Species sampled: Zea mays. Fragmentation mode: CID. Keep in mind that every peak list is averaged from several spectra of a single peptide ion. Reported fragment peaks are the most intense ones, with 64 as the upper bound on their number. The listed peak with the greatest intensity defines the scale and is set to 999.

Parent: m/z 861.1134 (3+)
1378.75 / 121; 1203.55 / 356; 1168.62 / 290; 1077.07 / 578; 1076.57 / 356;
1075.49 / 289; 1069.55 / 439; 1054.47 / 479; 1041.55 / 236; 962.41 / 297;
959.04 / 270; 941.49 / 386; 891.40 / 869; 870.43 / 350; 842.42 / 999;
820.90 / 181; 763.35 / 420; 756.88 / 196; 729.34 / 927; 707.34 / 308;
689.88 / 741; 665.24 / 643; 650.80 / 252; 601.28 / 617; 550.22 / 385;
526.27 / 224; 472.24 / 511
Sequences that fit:
1. SSNNFDPSLLQPIVQVLQEPEAR: 0.99
Formula: C113H181N31O38
Intensity explained: 64%
Cleavages seen: 12 of 22
Ion assignments: {"472.24": "y4", "526.27": "y9-H2O++", "550.22": "b5", "601.28": "y5", "665.24": "b6", "689.88": "y12++", "729.34": "y6", "842.42": "y7", "941.49": "y8", "959.04": "y17++", "962.41": "b9", "1069.55": "y9", "1075.49": "b10", "1168.62": "y10", "1203.55": "b11", "1378.75": "y12"}